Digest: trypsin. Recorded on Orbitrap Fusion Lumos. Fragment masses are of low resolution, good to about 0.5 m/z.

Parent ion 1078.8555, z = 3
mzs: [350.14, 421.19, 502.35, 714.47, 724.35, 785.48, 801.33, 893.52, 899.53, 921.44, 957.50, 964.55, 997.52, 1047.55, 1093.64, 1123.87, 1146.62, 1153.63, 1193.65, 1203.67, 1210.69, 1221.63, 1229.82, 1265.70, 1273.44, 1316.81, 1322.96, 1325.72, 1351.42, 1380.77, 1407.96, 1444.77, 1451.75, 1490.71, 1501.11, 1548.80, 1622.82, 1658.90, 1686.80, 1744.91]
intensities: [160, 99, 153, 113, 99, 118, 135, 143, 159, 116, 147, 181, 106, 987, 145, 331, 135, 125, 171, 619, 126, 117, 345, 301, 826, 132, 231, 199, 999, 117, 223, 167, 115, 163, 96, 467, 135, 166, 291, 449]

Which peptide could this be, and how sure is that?
  SFDALGVSPDERTDPVPADATEAFEDLLTR: almost certain, 99%

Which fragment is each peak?
1351.42: y_25^2, 1273.44: y_23^2, 1548.80: y_14, 1744.91: y_16, 1229.82: y_22^2, 1123.87: y_20^2, 1265.70: y_11, 1686.80: b_16, 1322.96: y_24^2, 1407.96: y_26^2, 964.55: y_8, 1490.71: b_14, 350.14: b_3, 502.35: y_4, 1093.64: y_9, 893.52: y_7, 785.48: b_15-H2O^2, 1380.77: y_12, 1451.75: y_13, 421.19: b_4, 1501.11: y_28^2

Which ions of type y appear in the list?
y4, y7, y8, y9, y11, y12, y13, y14, y16, y20, y22, y23, y24, y25, y26 and y28.

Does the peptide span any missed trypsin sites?
missed=1; after R12.